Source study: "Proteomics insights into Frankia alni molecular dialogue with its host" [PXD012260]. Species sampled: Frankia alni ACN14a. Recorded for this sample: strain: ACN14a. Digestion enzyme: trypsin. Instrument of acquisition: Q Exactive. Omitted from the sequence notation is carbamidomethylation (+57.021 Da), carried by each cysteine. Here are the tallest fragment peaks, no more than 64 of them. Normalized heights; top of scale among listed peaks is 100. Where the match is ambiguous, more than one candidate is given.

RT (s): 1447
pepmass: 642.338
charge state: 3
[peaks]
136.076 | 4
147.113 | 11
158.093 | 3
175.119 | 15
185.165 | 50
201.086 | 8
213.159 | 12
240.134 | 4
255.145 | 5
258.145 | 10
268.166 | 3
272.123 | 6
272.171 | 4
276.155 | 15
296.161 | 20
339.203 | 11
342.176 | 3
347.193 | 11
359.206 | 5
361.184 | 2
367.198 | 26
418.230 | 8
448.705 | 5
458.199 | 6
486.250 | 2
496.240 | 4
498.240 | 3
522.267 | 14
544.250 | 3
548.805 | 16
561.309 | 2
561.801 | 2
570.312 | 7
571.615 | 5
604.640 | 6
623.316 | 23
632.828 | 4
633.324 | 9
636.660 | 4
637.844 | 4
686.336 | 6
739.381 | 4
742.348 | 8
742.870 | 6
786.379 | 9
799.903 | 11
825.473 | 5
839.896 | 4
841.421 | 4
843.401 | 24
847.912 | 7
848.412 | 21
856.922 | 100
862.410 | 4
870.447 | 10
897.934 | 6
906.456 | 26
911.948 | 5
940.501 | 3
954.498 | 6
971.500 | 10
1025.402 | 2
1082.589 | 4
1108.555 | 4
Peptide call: LVNNIREDKGYTYSPR 0.90
Share of listed intensity explained: 62% | Observed mass: 1923.992 Da
Matched peaks:
- 136.076: Imm-Y
- 158.093: y1-17
- 175.119: y1
- 185.165: a2
- 213.159: b2
- 255.145: y2-17
- 272.171: y2
- 342.176: y3-17
- 359.206: y3
- 486.250: y8^2
- 522.267: y4
- 561.309: b10-18^2
- 561.801: b10-17^2
- 570.312: b10^2
- 571.615: y14^3
- 604.640: y15^3
- 623.316: y5
- 636.660: precursor-17^3
- 686.336: y11^2
- 786.379: y6
- 799.903: y13^2
- 843.401: y7
- 847.912: y14-18^2
- 848.412: y14-17^2
- 856.922: y14^2
- 897.934: y15-17^2
- 906.456: y15^2
- 954.498: b8
- 971.500: y8
- 1082.589: b9